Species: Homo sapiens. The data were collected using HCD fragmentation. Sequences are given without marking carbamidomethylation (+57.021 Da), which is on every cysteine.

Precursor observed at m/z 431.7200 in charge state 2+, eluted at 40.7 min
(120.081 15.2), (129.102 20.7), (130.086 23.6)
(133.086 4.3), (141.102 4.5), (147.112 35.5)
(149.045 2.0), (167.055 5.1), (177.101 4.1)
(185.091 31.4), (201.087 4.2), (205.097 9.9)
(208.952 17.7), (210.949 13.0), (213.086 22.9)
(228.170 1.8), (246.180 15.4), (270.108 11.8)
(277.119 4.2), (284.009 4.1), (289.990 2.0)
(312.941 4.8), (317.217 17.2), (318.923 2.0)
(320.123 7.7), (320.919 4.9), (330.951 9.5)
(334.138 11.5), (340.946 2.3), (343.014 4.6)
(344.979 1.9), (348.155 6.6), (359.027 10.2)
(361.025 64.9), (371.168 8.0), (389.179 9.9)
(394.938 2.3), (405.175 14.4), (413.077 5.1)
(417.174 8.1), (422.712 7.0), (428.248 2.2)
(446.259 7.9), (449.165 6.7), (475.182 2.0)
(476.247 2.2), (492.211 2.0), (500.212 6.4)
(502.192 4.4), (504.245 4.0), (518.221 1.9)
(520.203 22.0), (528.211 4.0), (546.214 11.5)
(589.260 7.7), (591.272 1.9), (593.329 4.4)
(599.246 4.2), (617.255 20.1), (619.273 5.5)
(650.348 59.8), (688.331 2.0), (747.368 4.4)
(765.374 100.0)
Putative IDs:
1) PDGFEAVK (0.99)
Mods: none | Molecular formula: C39H59N9O13 | Calculated mass: 861.4232 Da | Precursor error: +2.6 ppm | Intensity explained: 70% | Protein's organism: Homo sapiens
Matched peaks: 765.374 (y7), 650.348 (y6), 147.112 (y1), 185.091 (a2), 130.086 (y1-NH3), 213.086 (b2), 129.102 (y1-H2O), 617.255 (b6), 317.217 (y3), 246.180 (y2), 120.081 (imm F), 405.175 (int GFEA), 270.108 (b3), 334.138 (int GFE), 546.214 (b5), 389.179 (a4), 205.097 (int GF), 417.174 (b4), 446.259 (y4), 589.260 (a6), 320.123 (int DGF), 422.712 (parent-H2O²⁺), 449.165 (int DGFE), 348.155 (int FEA), 593.329 (y5), 747.368 (y7-H2O), 599.246 (b6-H2O), 201.087 (int EA), 277.119 (int FE), 177.101 (int GF-CO), 528.211 (b5-H2O), 428.248 (y4-H2O), 518.221 (a5), 228.170 (y2-H2O)